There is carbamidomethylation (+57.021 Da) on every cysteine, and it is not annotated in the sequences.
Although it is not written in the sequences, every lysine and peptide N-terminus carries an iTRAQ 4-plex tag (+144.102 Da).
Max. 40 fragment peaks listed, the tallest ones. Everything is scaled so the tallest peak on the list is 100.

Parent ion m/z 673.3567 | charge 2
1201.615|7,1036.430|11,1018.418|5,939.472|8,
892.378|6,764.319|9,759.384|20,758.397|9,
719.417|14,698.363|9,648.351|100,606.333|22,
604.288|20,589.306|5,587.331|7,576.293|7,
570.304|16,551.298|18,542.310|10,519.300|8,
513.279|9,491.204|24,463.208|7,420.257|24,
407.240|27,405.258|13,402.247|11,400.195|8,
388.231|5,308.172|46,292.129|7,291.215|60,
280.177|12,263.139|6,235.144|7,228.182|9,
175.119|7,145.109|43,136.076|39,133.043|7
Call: YVYQPMEK
How sure: 99%
PTMs: only the fixed ones; Formula: C57[13C]6H96N12[15N]2O16S; Calculated mass: 1344.6991 Da; Error: -0.2 ppm; Share of listed intensity explained: 69%; Protein's organism: Mus musculus; Measured neutral mass: 1344.699 Da
Ions assigned: y_4 at 648.351, y_1 at 291.215, b_1 at 308.172, cleaved tag at 145.109, Imm-Y at 136.076, b_2 at 407.240, y_2 at 420.257, y_5-17 at 759.384, y_3 at 551.298, b_3 at 570.304, a_1 at 280.177, y_2-18 at 402.247, a_3 at 542.310, y_5-18 at 758.397, b_4 at 698.363, y_6 at 939.472, internal-VY-28 at 235.144, internal-YQ at 292.129, internal-VY at 263.139

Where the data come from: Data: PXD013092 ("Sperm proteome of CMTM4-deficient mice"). The biological source of the sample is Mus musculus. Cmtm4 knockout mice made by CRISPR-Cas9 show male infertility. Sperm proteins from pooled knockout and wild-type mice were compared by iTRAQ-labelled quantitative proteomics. Recorded for this sample: material: sperm; itraq mix: Cmtm4 knockout and wild type. Protease: trypsin. Instrument of acquisition: Q Exactive.